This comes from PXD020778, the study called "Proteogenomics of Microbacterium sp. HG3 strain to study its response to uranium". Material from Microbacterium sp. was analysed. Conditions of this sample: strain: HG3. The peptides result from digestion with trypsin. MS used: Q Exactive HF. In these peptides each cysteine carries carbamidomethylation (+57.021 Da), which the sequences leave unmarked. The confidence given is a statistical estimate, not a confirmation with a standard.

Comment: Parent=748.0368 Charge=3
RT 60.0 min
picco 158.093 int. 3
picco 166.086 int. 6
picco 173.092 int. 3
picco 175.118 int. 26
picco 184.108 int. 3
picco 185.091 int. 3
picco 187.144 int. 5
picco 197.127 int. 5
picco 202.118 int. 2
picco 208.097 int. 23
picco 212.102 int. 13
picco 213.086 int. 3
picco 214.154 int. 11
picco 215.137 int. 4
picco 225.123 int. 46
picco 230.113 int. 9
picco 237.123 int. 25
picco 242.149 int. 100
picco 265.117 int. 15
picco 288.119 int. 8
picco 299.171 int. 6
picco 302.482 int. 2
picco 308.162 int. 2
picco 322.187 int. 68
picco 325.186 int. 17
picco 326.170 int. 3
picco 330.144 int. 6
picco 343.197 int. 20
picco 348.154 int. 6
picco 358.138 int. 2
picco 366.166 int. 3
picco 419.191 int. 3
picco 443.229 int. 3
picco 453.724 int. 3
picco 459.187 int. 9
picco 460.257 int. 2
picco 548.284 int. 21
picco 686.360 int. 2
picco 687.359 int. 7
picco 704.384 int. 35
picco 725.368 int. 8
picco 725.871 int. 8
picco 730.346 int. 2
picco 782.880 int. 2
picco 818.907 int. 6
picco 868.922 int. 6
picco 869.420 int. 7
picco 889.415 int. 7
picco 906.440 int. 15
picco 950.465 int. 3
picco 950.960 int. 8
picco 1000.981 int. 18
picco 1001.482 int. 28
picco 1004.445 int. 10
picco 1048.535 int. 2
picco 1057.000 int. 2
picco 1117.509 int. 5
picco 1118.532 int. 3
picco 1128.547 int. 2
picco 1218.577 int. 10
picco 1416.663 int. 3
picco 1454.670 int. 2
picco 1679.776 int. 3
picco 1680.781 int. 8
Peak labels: 175.118: y1, 322.187: y2, 548.284: y4, 704.384: y5, 906.440: y7, 453.724: y7++, 725.368: y12++, 782.880: y13++, 868.922: y15++, 950.465: y16++, 1000.981: y17++, 242.149: b2, 343.197: b3, 158.093: y1-NH3, 687.359: y5-NH3, 889.415: y7-NH3, 1004.445: y8-NH3, 1218.577: y10-NH3, 225.123: b2-NH3, 325.186: b3-H2O, 326.170: b3-NH3, 214.154: a2, 173.092: int. TA, 187.144: int. TL-CO, 197.127: int. TL-H2O, 202.118: int. QT-CO, 212.102: int. QT-H2O, 215.137: int. TL, 230.113: int. QT, 237.123: int. TY-CO, 265.117: int. TY, 288.119: int. TAD, 348.154: int. TYT-H2O, 366.166: int. TYT, 725.871: y12++ isotope, 869.420: y15++ isotope, 1001.482: y17++ isotope
Putative peptide: IQTYTADTLTIDSDRPEFR
ID confidence: near certain, 99%
Chemical formula: C97H152N26O35
Monoisotopic mass: 2241.0913 Da
Matched intensity: 83%
Backbone bonds with an ion: 10 of 18
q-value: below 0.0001